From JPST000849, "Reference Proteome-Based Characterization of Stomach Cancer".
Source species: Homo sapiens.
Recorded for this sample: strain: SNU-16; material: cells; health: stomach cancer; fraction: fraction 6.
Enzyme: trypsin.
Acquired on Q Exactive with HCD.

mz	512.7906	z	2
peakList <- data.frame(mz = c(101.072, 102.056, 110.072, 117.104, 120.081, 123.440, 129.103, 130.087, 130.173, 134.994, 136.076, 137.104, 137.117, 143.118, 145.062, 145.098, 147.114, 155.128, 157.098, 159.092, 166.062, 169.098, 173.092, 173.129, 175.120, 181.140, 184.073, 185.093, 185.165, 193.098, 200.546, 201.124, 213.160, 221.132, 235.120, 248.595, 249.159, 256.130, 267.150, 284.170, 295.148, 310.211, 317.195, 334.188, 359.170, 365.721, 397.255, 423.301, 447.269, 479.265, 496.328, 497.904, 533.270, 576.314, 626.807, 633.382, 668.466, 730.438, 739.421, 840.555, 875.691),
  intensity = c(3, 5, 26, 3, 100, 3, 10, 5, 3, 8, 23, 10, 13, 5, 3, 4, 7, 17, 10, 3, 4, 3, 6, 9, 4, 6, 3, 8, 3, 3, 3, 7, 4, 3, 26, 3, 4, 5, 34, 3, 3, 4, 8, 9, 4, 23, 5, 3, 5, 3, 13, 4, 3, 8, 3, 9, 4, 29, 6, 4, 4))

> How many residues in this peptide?
Its length is 8 residues.

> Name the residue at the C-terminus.
The residue is lysine (K).

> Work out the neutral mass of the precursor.
1023.567 Da, which is the difference m/z − 1.00728 multiplied by 2.

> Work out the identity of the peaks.
102.056 is immonium E | 110.072 is immonium H | 120.081 is immonium F | 137.117 is y1-H2O+ | 155.128 is y1+ | 185.165 is internal-VL-CO | 213.160 is internal-VL | 235.120 is internal-PH | 256.130 is b4-H2O++ | 267.150 is a2+ | 284.170 is y2+ | 295.148 is b2+ | 317.195 is y5++ | 334.188 is internal-PHV | 365.721 is y6++ | 397.255 is y3+ | 479.265 is internal-HVLE | 496.328 is y4+ | 576.314 is internal-PHVLE | 633.382 is y5+ | 730.438 is y6+

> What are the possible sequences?
  FFPHVLEK(+8.01) [secure]